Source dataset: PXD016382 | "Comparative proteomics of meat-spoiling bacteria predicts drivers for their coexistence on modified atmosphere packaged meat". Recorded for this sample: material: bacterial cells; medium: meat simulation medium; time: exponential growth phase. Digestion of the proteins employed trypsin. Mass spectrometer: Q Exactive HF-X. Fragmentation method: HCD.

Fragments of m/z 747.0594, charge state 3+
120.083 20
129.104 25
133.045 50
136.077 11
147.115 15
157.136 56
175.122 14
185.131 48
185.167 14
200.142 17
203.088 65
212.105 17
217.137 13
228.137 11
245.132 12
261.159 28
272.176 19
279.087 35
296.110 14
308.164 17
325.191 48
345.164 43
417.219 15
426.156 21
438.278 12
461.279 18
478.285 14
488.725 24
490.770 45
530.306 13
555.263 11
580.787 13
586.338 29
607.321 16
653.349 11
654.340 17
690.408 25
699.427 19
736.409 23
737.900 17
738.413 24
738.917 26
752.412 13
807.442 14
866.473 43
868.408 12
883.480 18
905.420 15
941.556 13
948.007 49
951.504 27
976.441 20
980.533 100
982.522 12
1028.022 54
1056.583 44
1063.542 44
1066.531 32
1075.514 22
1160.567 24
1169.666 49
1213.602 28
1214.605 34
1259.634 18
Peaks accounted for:
147.115,y1
261.159,y2
461.279,y4
736.409,y6
883.480,y7
980.533,y8
490.770,y8++
866.473,y15++
948.007,y16++
1028.022,y17++
1063.542,y18++
185.131,b2
345.164,b3
1160.567,b10
580.787,b10++
1259.634,b11
129.104,y1-H2O
157.136,a2
120.083,F immonium
133.045,C(cam) immonium
136.077,Y immonium
Top hit: IAC[Carbamidomethyl]YGVRPNEVPFFQSLNK (confidence 0.99)
Modified residues: carbamidomethylation on C3; Formula: C102H155N27O28S; Theoretical neutral mass: 2238.1256 Da; Share of listed intensity explained: 44%; Bonds covered: 11 of 18; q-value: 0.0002
Looks chimeric with: M[Oxidation]MFDGSSIEGFVR (2+), giving y1 175.122, b2 279.087, b3 426.156, y4 478.285, y7 807.442, y9 951.504, y10 1066.531, y11 1213.602